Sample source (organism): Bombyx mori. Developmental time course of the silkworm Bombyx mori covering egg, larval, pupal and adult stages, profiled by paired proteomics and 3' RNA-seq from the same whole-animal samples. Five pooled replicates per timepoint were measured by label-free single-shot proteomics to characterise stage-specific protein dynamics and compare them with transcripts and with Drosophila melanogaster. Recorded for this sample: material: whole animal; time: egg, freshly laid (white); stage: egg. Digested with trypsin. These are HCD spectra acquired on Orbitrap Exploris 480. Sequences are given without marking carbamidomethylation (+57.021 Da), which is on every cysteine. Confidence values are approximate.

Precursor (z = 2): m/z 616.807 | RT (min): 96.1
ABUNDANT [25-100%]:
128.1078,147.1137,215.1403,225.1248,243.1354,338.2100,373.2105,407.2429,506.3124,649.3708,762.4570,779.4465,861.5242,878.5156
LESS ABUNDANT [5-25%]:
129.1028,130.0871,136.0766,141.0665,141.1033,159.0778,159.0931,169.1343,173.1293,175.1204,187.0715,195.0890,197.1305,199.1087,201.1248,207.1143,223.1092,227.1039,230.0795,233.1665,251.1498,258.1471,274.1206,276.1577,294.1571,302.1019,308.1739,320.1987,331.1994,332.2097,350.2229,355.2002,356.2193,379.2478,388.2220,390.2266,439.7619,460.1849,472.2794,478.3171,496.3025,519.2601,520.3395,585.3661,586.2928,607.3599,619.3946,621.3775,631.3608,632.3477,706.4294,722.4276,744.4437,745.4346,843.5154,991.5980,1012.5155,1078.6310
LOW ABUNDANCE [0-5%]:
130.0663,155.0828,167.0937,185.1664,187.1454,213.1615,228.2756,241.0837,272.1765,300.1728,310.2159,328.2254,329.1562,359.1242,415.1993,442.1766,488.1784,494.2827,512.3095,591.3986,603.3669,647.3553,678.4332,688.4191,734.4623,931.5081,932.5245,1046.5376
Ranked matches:
1. ADDWLLMGPSK: 98%
Chemical formula: C55H85N13O17S | Calculated mass: 1231.5907 Da | Intensity explained: 16% | Bond coverage: 8 of 10 | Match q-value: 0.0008 | Protein match: Egg-specific protein (693022, Q17219) | Residues whose order the peaks leave open: A1-D2, P9-S10
Fragment annotation:
  147.1137 y(1)
  331.1994 y(3)
  388.2220 y(4)
  519.2601 y(5)
  632.3477 y(6)
  745.4346 y(7)
  931.5081 y(8)
  1046.5376 y(9)
  187.0715 b(2)
  302.1019 b(3)
  488.1784 b(4)
  129.1028 y(1)-H2O
  130.0871 y(1)-NH3
  159.0778 a(2)
  460.1849 a(4)
  415.1993 internal DWL
  159.0931 Imm-W